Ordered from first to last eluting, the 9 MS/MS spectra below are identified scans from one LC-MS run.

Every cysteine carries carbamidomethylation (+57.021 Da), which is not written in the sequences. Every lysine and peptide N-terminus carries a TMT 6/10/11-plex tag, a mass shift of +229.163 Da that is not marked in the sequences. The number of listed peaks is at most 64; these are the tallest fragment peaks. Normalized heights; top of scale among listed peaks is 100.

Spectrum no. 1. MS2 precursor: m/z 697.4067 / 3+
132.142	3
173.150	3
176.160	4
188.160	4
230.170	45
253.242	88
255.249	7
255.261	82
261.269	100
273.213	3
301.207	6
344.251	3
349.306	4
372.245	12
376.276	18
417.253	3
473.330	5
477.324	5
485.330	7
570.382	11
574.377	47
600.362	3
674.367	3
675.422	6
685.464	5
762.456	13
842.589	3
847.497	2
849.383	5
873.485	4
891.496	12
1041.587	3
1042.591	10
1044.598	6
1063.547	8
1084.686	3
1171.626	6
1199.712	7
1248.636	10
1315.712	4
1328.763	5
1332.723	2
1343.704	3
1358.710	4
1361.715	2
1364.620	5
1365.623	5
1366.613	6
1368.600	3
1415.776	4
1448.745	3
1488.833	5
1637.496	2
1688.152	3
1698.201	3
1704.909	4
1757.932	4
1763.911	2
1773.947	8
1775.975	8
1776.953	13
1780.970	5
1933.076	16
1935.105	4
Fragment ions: y1 at 376.276, y2 at 477.324, y3 at 574.377, y4 at 675.422, y5 at 762.456, y6 at 891.496, y8 at 1063.547, y10 at 1248.636, b1 at 301.207, b2 at 372.245, b3 at 485.330, b4 at 842.589, b7 at 1084.686, b8 at 1199.712, b8++ at 600.362, b9 at 1328.763, b10 at 1415.776, y6-H2O at 873.485, a1 at 273.213, a2 at 344.251, whole tag at 230.170
Peptide: AALKGQGDESTPTK
Certainty: secure
Alternatives: none close
Theoretical neutral mass: 2089.1988 Da
Explained intensity: 32%
Backbone bonds with an ion: 12 of 13
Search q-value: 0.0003
Taxon: Mytilus galloprovincialis

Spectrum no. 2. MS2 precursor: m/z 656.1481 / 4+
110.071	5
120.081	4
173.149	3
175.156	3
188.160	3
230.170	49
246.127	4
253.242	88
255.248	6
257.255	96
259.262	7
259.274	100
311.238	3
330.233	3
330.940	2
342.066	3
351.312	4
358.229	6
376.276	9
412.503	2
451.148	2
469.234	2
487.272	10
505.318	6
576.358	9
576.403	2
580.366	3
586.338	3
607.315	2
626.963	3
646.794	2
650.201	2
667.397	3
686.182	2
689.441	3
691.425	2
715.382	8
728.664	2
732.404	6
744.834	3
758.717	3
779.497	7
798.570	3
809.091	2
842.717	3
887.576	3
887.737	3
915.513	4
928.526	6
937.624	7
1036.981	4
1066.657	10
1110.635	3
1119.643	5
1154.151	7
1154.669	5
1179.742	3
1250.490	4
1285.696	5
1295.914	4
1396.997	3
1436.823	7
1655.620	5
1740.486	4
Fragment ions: y1 at 376.276, y4 at 937.624, y5 at 1066.657, y6 at 1179.742, b1 at 358.229, b2 at 487.272, b3 at 586.338, b4 at 715.382, a1 at 330.233, imm. F at 120.081, whole tag at 230.170
Peptide: QEVEKIQEIEGFKK
Certainty: probable
Alternatives: none close
Theoretical neutral mass: 2620.5611 Da
Explained intensity: 19%
Backbone bonds with an ion: 8 of 13
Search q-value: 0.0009

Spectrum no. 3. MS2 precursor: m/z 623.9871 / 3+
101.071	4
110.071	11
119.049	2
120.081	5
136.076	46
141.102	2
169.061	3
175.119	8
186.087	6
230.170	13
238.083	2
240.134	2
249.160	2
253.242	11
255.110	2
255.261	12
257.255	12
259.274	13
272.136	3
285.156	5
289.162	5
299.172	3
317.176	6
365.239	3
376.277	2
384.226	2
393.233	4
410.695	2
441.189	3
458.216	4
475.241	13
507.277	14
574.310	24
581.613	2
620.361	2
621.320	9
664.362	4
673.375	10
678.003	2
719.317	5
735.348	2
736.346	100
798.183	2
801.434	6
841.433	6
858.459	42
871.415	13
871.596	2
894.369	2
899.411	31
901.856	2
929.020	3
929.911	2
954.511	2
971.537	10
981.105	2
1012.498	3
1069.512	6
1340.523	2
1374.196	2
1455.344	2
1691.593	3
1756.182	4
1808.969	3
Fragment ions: y1 at 175.119, y2 at 289.162, y3 at 475.241, y4 at 574.310, y5 at 673.375, y6 at 801.434, y7 at 858.459, y8 at 971.537, b1 at 393.233, b2 at 507.277, b3 at 621.320, b4 at 736.346, b5 at 899.411, b6 at 1012.498, b7 at 1069.512, y2-NH3 at 272.136, y3-NH3 at 458.216, y7-NH3 at 841.433, y8-NH3 at 954.511, b4-NH3 at 719.317, a1 at 365.239, a5 at 871.415, int. GQ at 186.087, int. GQV at 285.156, int. LGQ at 299.172, int. GQVV at 384.226, imm. Q at 101.071, imm. Y at 136.076, whole tag at 230.170
Peptide: YNNDYLGQVVWNR
Certainty: secure
Alternatives: none close
Theoretical neutral mass: 1868.9372 Da
Explained intensity: 75%
Backbone bonds with an ion: 12 of 12
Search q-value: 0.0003
Taxon: Mytilus galloprovincialis

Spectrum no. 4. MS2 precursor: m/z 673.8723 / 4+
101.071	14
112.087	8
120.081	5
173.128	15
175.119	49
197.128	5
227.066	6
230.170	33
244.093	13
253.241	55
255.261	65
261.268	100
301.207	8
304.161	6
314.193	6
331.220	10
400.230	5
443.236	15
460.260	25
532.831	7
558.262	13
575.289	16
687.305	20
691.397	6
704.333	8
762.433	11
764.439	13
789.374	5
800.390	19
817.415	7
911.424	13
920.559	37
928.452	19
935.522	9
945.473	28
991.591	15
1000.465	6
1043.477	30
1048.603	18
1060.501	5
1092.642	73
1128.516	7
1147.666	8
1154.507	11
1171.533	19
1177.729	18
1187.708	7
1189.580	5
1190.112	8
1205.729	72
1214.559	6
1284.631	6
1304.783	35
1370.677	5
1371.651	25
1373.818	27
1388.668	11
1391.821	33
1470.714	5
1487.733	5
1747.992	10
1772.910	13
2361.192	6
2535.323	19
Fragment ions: y1 at 175.119, y2 at 331.220, y3 at 460.260, y4 at 575.289, y5 at 704.333, y6 at 817.415, y7 at 945.473, y8 at 1060.501, y11 at 1388.668, y12 at 1487.733, y15 at 1772.910, b1 at 301.207, b4 at 920.559, b5 at 991.591, b6 at 1092.642, b7 at 1205.729, b8 at 1304.783, b9 at 1391.821, b12 at 1747.992, y2-NH3 at 314.193, y3-NH3 at 443.236, y4-NH3 at 558.262, y5-NH3 at 687.305, y6-NH3 at 800.390, y7-NH3 at 928.452, y8-NH3 at 1043.477, y9-NH3 at 1171.533, y10-NH3 at 1284.631, y11-H2O at 1370.677, y11-NH3 at 1371.651, y12-NH3 at 1470.714, b7-H2O at 1187.708, b9-H2O at 1373.818, a7 at 1177.729, int. QD at 244.093, int. KFDA at 691.397, imm. Q at 101.071, imm. R-NH3 at 112.087, imm. F at 120.081, whole tag at 230.170
Peptide: AKFDATLVSLQDQLEDERR
Certainty: secure
Alternatives: none close
Theoretical neutral mass: 2691.4597 Da
Explained intensity: 65%
Backbone bonds with an ion: 15 of 18
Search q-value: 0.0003
Taxon: Mytilus galloprovincialis

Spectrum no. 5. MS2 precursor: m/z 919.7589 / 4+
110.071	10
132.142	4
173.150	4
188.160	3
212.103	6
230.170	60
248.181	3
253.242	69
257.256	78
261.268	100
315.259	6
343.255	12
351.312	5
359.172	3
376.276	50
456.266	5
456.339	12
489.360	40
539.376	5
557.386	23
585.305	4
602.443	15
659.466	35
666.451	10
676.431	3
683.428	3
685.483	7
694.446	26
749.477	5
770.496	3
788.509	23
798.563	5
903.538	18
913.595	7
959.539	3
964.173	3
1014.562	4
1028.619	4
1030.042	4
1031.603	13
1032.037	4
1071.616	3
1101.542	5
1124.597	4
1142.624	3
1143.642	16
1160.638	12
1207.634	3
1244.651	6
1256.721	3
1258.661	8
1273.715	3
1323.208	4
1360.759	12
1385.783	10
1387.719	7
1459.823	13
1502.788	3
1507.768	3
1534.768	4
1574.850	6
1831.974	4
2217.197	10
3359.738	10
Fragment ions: y1 at 376.276, y2 at 489.360, y3 at 602.443, y4 at 659.466, y5 at 788.509, y6 at 903.538, y7 at 1031.603, y8 at 1160.638, y9 at 1273.715, y10 at 1360.759, y11 at 1459.823, y12 at 1574.850, y15++ at 1071.616, b2 at 456.266, b3 at 585.305, b6 at 1143.642, b7 at 1258.661, b8 at 1387.719, b9 at 1534.768, b13 at 2217.197, b17++ at 1323.208, y5-H2O at 770.496, y7-NH3 at 1014.562, y8-H2O at 1142.624, int. PKID at 683.428, whole tag at 230.170
Peptide: PEENSKDEFPKIDVSLEQDEGILK
Certainty: secure
Alternatives: none close
Theoretical neutral mass: 3675.0066 Da
Explained intensity: 44%
Backbone bonds with an ion: 18 of 23
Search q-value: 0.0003
Taxon: Mytilus galloprovincialis

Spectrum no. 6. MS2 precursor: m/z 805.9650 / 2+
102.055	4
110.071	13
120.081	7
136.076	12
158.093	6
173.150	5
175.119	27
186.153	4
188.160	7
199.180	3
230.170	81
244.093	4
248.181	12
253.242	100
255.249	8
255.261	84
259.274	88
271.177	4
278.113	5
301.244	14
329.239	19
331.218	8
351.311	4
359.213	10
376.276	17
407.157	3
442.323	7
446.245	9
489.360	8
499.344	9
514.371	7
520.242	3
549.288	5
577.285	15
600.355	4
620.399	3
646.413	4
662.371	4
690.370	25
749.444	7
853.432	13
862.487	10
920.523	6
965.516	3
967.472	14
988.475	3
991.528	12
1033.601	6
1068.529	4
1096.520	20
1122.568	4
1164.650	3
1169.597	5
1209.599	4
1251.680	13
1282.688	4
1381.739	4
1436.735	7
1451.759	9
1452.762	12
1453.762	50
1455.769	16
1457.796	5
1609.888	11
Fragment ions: y1 at 376.276, y2 at 489.360, y3 at 620.399, y4 at 749.444, y6 at 965.516, y8 at 1169.597, y9 at 1282.688, b1 at 329.239, b2 at 442.323, b3 at 499.344, b4 at 646.413, b6 at 862.487, b7 at 991.528, b8 at 1122.568, a1 at 301.244, imm. E at 102.055, imm. F at 120.081, whole tag at 230.170
Peptide: VLGFTDEMIK
Certainty: probable
Alternatives: none close
Theoretical neutral mass: 1609.9155 Da
Explained intensity: 24%
Backbone bonds with an ion: 8 of 9
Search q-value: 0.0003
Taxon: Mytilus galloprovincialis

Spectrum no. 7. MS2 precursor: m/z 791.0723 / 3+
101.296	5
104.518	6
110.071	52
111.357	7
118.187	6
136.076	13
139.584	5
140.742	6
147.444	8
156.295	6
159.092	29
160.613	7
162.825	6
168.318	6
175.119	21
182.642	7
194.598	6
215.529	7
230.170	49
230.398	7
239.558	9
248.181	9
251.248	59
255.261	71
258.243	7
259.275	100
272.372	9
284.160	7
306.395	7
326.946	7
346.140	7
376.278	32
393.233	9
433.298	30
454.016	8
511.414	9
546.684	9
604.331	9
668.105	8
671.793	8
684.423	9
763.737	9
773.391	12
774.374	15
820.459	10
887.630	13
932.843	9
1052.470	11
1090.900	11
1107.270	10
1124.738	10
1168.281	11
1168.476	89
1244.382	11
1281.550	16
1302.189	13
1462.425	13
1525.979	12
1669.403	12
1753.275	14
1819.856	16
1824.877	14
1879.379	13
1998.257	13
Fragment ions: y1 at 376.278, y2 at 433.298, y15 at 1824.877, b1 at 393.233, b4 at 604.331, b9 at 1168.476, b10 at 1281.550, imm. Y at 136.076, imm. W at 159.092, whole tag at 230.170
Peptide: YPGGDCSSDIWLASTVGK
Certainty: probable
Alternatives: none close
Theoretical neutral mass: 2370.1931 Da
Explained intensity: 28%
Backbone bonds with an ion: 7 of 17
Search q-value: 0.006
Taxon: Mytilus galloprovincialis

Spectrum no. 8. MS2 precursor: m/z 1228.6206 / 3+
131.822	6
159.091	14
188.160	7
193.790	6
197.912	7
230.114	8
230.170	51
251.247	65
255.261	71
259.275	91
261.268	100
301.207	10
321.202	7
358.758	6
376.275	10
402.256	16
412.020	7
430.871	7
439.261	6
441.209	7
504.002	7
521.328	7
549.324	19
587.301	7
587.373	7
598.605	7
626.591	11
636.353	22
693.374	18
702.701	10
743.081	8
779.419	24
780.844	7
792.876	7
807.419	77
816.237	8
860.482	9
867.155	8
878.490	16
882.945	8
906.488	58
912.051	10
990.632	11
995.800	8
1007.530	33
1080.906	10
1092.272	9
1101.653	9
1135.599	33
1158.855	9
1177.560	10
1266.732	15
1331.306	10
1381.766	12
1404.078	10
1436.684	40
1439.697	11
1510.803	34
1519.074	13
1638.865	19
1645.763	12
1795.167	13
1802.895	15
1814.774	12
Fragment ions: y1 at 376.275, y4 at 990.632, y6 at 1266.732, y7 at 1381.766, y8 at 1510.803, y9 at 1638.865, b1 at 301.207, b2 at 402.256, b3 at 549.324, b4 at 636.353, b5 at 693.374, b6 at 807.419, b7 at 906.488, b8 at 1007.530, b9 at 1135.599, b11 at 1436.684, y5-H2O at 1101.653, b24-H2O++ at 1645.763, a3 at 521.328, a6 at 779.419, a7 at 878.490, imm. W at 159.091, whole tag at 230.170
Peptide: ATFSGNVTQWDIFDAYQEDFEKQEK
Certainty: secure
Alternatives: none close
Theoretical neutral mass: 3682.8400 Da
Explained intensity: 47%
Backbone bonds with an ion: 16 of 24
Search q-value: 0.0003
Taxon: Mytilus galloprovincialis

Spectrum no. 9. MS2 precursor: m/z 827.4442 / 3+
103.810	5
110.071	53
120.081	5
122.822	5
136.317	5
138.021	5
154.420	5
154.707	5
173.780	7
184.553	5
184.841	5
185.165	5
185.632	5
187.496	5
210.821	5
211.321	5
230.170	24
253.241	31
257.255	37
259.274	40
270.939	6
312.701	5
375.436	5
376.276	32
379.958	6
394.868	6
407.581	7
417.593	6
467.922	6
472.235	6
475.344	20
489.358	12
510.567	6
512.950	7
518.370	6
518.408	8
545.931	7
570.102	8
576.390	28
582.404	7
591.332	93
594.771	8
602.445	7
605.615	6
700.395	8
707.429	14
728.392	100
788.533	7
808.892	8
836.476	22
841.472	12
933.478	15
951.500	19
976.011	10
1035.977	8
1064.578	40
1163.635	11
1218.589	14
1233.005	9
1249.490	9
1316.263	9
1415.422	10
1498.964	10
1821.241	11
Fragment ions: y1 at 376.276, y2 at 475.344, y3 at 576.390, y4 at 707.429, y5 at 836.476, y6 at 951.500, y7 at 1064.578, y8 at 1163.635, b3 at 591.332, b4 at 728.392, b5 at 841.472, b8 at 1218.589, y6-H2O at 933.478, a4 at 700.395, imm. H at 110.071, imm. F at 120.081, whole tag at 230.170
Peptide: FVDHIFDDVVIDEMTVK
Certainty: secure
Alternatives: none close
Theoretical neutral mass: 2479.3074 Da
Explained intensity: 56%
Backbone bonds with an ion: 12 of 16
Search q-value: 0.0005
Taxon: Mytilus galloprovincialis

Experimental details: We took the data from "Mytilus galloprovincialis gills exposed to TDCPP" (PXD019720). Organism of origin: Mytilus galloprovincialis. Proteins were cut into peptides with trypsin. Spectra were acquired on LTQ Orbitrap Elite.